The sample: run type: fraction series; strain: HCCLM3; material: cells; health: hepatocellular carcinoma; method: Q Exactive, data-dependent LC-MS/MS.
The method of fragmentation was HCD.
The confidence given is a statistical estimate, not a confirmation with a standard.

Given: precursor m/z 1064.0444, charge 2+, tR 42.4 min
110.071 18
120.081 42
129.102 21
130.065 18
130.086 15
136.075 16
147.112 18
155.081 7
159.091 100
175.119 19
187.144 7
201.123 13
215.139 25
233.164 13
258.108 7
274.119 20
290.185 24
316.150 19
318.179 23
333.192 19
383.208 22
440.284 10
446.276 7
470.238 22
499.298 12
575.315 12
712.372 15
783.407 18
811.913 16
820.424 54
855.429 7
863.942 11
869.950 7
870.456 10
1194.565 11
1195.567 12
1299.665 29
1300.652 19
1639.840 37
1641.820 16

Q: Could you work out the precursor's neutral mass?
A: Taking the proton mass 1.00728 off the m/z and then multiplying by 2 gives 2126.074 Da.

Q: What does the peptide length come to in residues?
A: Its length is 19 residues.

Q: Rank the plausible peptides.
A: LTWSPGSVTNTSLAHELWK (0.99)

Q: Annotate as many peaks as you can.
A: imm(W) at 159.09; y15 2+ at 820.42; y15 at 1639.84; y11 at 1299.67; b2 at 215.14; b3-H2O at 383.21; b4-H2O at 470.24; y1-H2O at 129.10; internal-WS at 274.12; y2 at 333.19; y1 at 147.11; y6 at 783.41; imm(H) at 110.07; y15-NH3 2+ at 811.91; y5 at 712.37; y1-NH3 at 130.09; internal-VT at 201.12; y4 at 575.32; y16 2+ at 863.94; internal-PG at 155.08; a2 at 187.14; y3 at 446.28; y16-NH3 2+ at 855.43

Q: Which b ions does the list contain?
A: b2.